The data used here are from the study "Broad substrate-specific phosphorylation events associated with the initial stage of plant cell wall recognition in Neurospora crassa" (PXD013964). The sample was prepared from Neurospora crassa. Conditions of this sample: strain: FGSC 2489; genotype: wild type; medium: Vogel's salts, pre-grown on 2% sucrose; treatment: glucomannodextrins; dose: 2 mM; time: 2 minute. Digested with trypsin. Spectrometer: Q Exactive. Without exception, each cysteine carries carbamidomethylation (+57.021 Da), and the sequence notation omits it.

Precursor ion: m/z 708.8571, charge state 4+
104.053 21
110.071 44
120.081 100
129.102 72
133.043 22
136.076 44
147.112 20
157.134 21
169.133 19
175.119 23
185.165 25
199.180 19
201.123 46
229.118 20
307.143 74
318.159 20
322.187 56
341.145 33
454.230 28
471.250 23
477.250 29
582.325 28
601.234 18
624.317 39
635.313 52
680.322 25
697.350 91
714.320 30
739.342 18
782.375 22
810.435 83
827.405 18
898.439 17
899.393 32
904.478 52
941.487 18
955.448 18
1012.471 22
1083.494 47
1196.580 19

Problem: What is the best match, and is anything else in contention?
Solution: DLKPENILLDYQGHIALCDFGLCK
ID confidence: 99%

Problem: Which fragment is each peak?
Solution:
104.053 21 none
110.071 44 immonium H
120.081 100 immonium F
129.102 72 y1-H2O+
133.043 22 immonium C(cam)
136.076 44 immonium Y
147.112 20 y1+
157.134 21 none
169.133 19 none
175.119 23 none
185.165 25 none
199.180 19 none
201.123 46 a2+
229.118 20 b2+
307.143 74 y2+
318.159 20 none
322.187 56 int. HIA
341.145 33 int. PEN
454.230 28 int. PENI
471.250 23 none
477.250 29 y4+
582.325 28 none
601.234 18 none
624.317 39 y5+
635.313 52 none
680.322 25 b6-NH3+
697.350 91 b6+
714.320 30 none
739.342 18 y6+
782.375 22 none
810.435 83 b7+
827.405 18 none
898.439 17 none
899.393 32 none
904.478 52 none
941.487 18 none
955.448 18 y16++
1012.471 22 none
1083.494 47 y9+
1196.580 19 y10+